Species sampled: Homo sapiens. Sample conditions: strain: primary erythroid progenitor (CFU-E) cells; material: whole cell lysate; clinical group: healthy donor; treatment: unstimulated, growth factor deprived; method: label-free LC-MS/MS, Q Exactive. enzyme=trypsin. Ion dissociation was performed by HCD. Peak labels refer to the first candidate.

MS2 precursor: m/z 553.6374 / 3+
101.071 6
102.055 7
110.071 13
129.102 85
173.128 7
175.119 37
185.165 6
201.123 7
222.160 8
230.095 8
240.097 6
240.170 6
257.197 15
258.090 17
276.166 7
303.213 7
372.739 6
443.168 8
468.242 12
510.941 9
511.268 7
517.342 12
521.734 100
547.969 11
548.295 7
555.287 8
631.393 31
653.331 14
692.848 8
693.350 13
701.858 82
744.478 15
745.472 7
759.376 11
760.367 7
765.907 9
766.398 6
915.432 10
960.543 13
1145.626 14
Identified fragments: Imm-Q = 101.071 | Imm-E = 102.055 | b2^2 = 129.102 | y1 = 175.119 | internal PC[Carbamidomethyl]-CO = 230.095 | b2-NH3 = 240.170 | b2 = 257.197 | internal PC[Carbamidomethyl] = 258.090 | y2 = 303.213 | y6^2 = 372.739 | internal PC[Carbamidomethyl]GQ = 443.168 | y12^3 = 468.242 | y13^3 = 510.941 | y4 = 517.342 | p-NH3^3 = 547.969 | y5 = 631.393 | y11^2 = 653.331 | y12-H2O^2 = 692.848 | y12-NH3^2 = 693.350 | y12^2 = 701.858 | y6 = 744.478 | y13^2 = 765.907 | b8 = 915.432 | y8 = 960.543 | y10 = 1145.626
Best hit: KKPC[Carbamidomethyl]GQSEINTLKR (near certain, 99%)
Elemental formula: C69H123N23O22S; Calculated mass: 1657.8934 Da; Precursor mass error: -1.8 ppm; Intensity explained: 69%; Organism: Homo sapiens; Observed mass: 1657.890 Da; Residues whose order the peaks leave open: G5-Q6, S7-E8, T11-L12